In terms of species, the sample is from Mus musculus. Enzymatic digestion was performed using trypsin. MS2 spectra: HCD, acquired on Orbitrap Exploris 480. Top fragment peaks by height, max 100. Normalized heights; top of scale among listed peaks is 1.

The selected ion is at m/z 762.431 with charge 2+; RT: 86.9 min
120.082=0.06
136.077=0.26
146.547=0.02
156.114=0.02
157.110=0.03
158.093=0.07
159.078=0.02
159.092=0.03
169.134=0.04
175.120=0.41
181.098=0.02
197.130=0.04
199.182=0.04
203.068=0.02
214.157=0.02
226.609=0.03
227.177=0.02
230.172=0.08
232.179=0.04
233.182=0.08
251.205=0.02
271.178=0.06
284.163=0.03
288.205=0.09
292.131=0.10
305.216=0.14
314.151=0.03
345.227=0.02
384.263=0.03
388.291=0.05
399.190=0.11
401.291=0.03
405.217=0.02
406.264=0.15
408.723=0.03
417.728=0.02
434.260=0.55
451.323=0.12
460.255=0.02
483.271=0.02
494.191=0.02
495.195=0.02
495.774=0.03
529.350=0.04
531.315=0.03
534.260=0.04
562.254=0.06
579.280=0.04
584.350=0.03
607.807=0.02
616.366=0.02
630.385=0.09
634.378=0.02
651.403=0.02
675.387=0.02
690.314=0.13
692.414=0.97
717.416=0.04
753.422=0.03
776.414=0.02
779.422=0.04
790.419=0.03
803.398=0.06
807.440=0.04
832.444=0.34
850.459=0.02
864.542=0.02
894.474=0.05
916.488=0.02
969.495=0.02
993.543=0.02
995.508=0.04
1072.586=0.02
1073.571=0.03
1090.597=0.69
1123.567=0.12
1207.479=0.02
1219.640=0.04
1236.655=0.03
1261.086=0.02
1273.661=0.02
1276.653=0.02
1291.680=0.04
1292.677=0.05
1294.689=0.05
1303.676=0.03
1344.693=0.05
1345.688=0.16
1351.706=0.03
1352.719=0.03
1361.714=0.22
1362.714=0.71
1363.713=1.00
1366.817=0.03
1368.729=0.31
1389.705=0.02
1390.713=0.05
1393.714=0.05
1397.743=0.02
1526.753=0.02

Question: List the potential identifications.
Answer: [TMTpro]-EPVSDYQILR (confident)

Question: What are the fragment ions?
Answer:
| m/z | ion |
|---|---|
| 175.120 | y1+ |
| 288.205 | y2+ |
| 401.291 | y3+ |
| 529.350 | y4+ |
| 692.414 | y5+ |
| 807.440 | y6+ |
| 894.474 | y7+ |
| 993.543 | y8+ |
| 1090.597 | y9+ |
| 434.260 | b1+ |
| 531.315 | b2+ |
| 630.385 | b3+ |
| 717.416 | b4+ |
| 832.444 | b5+ |
| 995.508 | b6+ |
| 1123.567 | b7+ |
| 1236.655 | b8+ |
| 157.110 | y1-H2O+ |
| 158.093 | y1-NH3+ |
| 271.178 | y2-NH3+ |
| 384.263 | y3-NH3+ |
| 675.387 | y5-NH3+ |
| 790.419 | y6-NH3+ |
| 1072.586 | y9-H2O+ |
| 1073.571 | y9-NH3+ |
| 406.264 | a1+ |
| 753.422 | parent-H2O++ |
| 169.134 | int. PV-CO |
| 197.130 | int. PV |
| 199.182 | int. IL-CO |
| 203.068 | int. SD |
| 227.177 | int. IL |
| 284.163 | int. PVS |
| 292.131 | int. YQ |
| 399.190 | int. PVSD |
| 405.217 | int. YQI |
| 494.191 | int. SDYQ |
| 562.254 | int. PVSDY |
| 690.314 | int. PVSDYQ |
| 136.077 | imm(Y) |
| 305.216 | tag ion |

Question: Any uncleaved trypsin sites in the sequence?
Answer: Zero.

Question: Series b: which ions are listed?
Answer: b1, b2, b3, b4, b5, b6, b7 and b8.

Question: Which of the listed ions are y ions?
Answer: y1, y2, y3, y4, y5, y6, y7, y8 and y9.

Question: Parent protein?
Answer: Transcription initiation factor TFIID subunit 8 (Taf8, Q9EQH4), residues 165 to 174.